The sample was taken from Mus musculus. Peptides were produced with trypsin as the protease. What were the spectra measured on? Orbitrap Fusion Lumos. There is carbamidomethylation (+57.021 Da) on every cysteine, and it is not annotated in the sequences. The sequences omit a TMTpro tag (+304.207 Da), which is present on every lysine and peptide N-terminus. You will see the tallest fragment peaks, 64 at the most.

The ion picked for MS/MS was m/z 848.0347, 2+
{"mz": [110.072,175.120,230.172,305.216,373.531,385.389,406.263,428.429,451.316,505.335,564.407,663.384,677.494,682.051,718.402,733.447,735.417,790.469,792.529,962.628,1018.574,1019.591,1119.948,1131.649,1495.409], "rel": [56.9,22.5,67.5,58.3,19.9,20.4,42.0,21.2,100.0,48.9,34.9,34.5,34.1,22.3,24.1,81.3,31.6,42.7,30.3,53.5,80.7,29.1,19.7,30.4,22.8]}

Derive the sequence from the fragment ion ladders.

The precursor m/z of 848.0347 at charge 2+ translates to a neutral mass of 1694.055 Da.

Take water plus a proton (19.018) as the start and read the y series from the C-terminus:
y1 451.316: +432.298 = K(+304.21)
y2 564.407: +113.091 = L/I
y3 677.494: +113.087 = L/I
y4 792.529: +115.035 = D
y6 962.628: +170.099 = possibly A + V, or G + L/I
Delta (MH+ - last y): 732.43 = a stretch of undetermined residues

b ions in order from the N-terminus, measured from a proton (1.007):
b1 406.263: +405.256 = T with the terminal +304.21
b2 505.335: +99.072 = V
b4 733.447: +228.112 = possibly D + L/I, or E + V, or M + P
b5 790.469: +57.022 = G
b7 1018.574: +228.105 = possibly D + L/I, or E + V, or M + P, or N + N
Going from the last b ion to the whole peptide (MH+ minus water): 658.48 = a stretch of undetermined residues

The complement of y 792.529 lies 113.07 from b 790.469: L/I

These steps get as far as TV<228.112>GLDLLK, leaving the gaps open. L is written for L/I.

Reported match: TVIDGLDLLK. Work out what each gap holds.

The gap of 228.112 is ID, calculated 228.111.
Total: 1694.048 Da calculated, 1694.055 Da from the precursor.

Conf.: 0.99
What each peak is:
- y1+, 451.316
- y2+, 564.407
- y3+, 677.494
- y4+, 792.529
- y6+, 962.628
- b1+, 406.263
- b2+, 505.335
- b4+, 733.447
- b5+, 790.469
- b7+, 1018.574
- cleaved tag, 305.216